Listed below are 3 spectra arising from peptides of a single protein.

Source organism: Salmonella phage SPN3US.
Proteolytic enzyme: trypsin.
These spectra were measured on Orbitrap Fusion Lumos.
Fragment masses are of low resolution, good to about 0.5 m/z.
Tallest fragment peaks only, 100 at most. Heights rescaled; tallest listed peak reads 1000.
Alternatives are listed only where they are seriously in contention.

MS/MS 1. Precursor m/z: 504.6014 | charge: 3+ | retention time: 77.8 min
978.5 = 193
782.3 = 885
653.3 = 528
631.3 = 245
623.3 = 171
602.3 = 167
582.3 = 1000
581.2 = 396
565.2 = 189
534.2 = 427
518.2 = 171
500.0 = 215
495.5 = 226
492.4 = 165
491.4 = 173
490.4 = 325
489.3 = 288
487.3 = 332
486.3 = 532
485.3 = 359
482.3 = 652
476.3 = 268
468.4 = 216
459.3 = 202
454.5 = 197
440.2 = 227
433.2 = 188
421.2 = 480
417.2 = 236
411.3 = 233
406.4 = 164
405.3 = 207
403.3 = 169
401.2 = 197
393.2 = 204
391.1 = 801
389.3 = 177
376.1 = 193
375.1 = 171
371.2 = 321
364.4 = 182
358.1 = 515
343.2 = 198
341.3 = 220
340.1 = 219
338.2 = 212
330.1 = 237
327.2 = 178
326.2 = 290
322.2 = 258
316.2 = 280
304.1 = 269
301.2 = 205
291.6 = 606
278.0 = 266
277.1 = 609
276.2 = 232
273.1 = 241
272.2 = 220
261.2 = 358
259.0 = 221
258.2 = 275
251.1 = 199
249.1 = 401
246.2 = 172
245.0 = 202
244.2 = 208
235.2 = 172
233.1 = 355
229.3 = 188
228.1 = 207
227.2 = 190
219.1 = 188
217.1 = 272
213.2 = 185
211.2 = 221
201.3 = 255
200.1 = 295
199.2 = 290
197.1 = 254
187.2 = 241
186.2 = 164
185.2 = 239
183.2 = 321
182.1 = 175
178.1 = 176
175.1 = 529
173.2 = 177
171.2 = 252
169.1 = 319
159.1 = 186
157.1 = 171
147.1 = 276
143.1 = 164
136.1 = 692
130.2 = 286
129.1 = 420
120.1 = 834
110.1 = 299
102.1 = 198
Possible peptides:
1) YSAVIPVEAPFYR (prob. 99%)
Assigned peaks: y1 at 175.1; y2 at 338.2; y3 at 485.3; y4 at 582.3; y4++ at 291.6; y5 at 653.3; y6 at 782.3; y8 at 978.5; b2 at 251.1; b4 at 421.2; b5 at 534.2; b6++ at 316.2; y1-H2O at 157.1; b3-H2O at 304.1; b6 or y11++ at 631.3; Imm-F at 120.1; Imm-Y at 136.1

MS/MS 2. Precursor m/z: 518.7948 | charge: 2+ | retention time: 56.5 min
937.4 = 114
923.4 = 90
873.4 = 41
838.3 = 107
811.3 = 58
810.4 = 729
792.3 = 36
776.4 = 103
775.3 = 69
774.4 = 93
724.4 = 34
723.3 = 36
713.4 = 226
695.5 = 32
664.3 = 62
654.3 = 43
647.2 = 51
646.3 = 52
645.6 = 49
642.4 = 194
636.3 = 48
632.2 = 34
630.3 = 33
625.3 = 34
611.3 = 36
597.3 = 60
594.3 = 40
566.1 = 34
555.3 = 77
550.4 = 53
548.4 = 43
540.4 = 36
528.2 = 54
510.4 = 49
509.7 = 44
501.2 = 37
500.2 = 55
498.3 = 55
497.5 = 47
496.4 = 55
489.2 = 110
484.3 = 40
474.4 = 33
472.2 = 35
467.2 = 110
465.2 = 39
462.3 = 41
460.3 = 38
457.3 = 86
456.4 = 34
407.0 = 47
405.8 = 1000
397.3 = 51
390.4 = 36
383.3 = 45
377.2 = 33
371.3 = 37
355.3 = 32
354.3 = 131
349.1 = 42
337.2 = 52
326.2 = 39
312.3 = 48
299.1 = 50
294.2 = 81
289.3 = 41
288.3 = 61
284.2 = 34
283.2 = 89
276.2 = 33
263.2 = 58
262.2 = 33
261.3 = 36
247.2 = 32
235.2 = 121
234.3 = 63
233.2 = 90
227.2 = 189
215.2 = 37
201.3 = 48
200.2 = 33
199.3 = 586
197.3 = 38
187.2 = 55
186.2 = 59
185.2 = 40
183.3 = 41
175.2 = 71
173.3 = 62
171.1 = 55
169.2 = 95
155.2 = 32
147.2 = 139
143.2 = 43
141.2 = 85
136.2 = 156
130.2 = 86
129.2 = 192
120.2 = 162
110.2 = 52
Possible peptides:
1) ILPANAYFK (prob. 99%)
Assigned peaks: y1 at 147.2; y2 at 294.2; y3 at 457.3; y4 at 528.2; y5 at 642.4; y6 at 713.4; y7 at 810.4; y7++ at 405.8; y8 at 923.4; b2 at 227.2; y1-H2O at 129.2; b4-H2O at 377.2; a2 at 199.3; Imm-F at 120.2; Imm-Y at 136.2; y7 isotope at 811.3

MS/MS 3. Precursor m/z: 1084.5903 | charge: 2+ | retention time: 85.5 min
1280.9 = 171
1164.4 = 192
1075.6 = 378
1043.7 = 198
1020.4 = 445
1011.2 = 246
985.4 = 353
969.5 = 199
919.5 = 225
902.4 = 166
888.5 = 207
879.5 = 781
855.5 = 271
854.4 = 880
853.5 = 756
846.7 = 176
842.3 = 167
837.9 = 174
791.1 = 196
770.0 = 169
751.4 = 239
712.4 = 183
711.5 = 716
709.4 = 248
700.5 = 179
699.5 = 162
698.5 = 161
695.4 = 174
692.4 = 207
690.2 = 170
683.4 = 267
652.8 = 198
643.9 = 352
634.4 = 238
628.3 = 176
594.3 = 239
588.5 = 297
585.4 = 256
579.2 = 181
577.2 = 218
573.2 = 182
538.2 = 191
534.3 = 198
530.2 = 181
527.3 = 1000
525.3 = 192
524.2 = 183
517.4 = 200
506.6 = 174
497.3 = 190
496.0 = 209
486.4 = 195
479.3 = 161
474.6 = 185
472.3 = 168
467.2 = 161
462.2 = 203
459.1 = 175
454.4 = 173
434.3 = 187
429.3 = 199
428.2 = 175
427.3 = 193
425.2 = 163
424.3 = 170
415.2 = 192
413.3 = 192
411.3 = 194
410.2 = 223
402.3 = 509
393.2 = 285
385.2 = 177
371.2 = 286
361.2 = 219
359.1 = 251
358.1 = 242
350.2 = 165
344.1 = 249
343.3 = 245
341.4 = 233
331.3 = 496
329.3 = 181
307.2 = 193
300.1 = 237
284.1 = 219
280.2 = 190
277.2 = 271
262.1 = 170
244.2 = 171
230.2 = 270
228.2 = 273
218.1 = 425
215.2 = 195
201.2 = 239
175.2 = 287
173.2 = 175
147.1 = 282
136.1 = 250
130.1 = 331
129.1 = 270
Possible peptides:
1) RAPSDALPAPVTQIYADALAK (prob. 99%)
Assigned peaks: y1 at 147.1; y2 at 218.1; y3 at 331.3; y4 at 402.3; y5 at 517.4; y7 at 751.4; b2 at 228.2; b5 at 527.3; b7 at 711.5; b9 at 879.5; y1-NH3 at 130.1; y4-NH3 at 385.2; b3-H2O at 307.2; a7 at 683.4; a1 or y1-H2O at 129.1; Imm-Y at 136.1; b7 isotope at 712.4

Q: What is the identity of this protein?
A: YomR (SPN3US_0168, G5DER1).